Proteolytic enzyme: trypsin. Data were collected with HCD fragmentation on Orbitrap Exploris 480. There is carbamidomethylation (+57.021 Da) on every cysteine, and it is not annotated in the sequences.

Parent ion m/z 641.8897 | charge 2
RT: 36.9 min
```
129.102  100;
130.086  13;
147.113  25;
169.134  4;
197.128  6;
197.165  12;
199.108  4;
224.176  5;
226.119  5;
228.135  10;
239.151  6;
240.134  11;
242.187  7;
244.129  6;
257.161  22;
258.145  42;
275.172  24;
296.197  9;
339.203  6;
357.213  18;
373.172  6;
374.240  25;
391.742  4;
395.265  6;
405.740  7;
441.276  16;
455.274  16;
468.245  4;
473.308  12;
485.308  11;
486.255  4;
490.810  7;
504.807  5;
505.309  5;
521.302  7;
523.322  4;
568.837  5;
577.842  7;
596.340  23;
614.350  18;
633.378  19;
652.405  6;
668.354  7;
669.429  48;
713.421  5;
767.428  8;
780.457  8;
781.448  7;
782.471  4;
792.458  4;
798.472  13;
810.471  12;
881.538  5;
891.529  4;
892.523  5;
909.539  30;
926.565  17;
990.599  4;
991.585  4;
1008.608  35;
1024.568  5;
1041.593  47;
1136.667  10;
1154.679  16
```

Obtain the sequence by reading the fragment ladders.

Precursor record: m/z 641.8897 | charge 2+ | neutral mass 1281.765 Da.

The y series goes from the C-terminus, and its starting value is water plus a proton (19.018):
y1 147.113: +128.095 = K
y2 275.172: +128.059 = Q
y3 374.240: +99.068 = V
y4 473.308: +99.068 = V
y6 669.429: +196.121 = a mass that would fit P + V
y7 798.472: +129.043 = E
y8 926.565: +128.093 = K
y9 1041.593: +115.028 = D
y10 1154.679: +113.086 = L/I
The last y ion falls 128.09 short of MH+, which corresponds to K

b ladder as read from the N-terminus, with a proton (1.007) as the base:
b2 242.187: +241.180 = a mass that would fit K + L/I
b3 357.213: +115.026 = D
b4 485.308: +128.095 = K
b5 614.350: +129.042 = E
b7 810.471: +196.121 = a mass that would fit P + V
b8 909.539: +99.068 = V
b9 1008.608: +99.069 = V
b10 1136.667: +128.059 = Q
From the last b ion to the whole peptide (MH+ - H2O): 128.09 = K

Putting the steps together: KLDKE{196.121}VVQK. This is not a full sequence. L stands for leucine or isoleucine, which have the same mass.

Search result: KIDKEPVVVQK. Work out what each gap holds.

196.121: PV, 196.121 by calculation
Peptide mass: 1281.766 Da (calculated).

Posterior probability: 0.99
Fragment matches: 129.10 is y1-H2O, 130.09 is y1-NH3, 147.11 is y1, 169.13 is int PV-CO, 197.13 is int PV, 224.18 is b2-H2O, 228.14 is int VQ, 242.19 is b2, 244.13 is int DK, 257.16 is y2-H2O, 258.15 is y2-NH3, 275.17 is y2, 296.20 is int PVV, 339.20 is b3-H2O, 357.21 is b3, 373.17 is int DKE, 374.24 is y3, 395.27 is int PVVV, 405.74 is b7²⁺, 455.27 is b8²⁺, 473.31 is y4, 485.31 is b4, 486.26 is int IDKE, 504.81 is b9²⁺, 505.31 is b9²⁺ iso1, 521.30 is y9²⁺, 523.32 is int PVVVQ, 568.84 is b10²⁺, 577.84 is y10²⁺, 596.34 is b5-H2O, 614.35 is b5, 633.38 is precursor-NH3²⁺, 652.41 is y6-NH3, 669.43 is y6, 780.46 is y7-H2O, 781.45 is y7-NH3, 782.47 is a7, 792.46 is b7-H2O, 798.47 is y7, 810.47 is b7, 891.53 is b8-H2O, 909.54 is b8, 926.57 is y8, 990.60 is b9-H2O, 991.59 is b9-NH3, 1008.61 is b9, 1024.57 is y9-NH3, 1041.59 is y9, 1136.67 is b10, 1154.68 is y10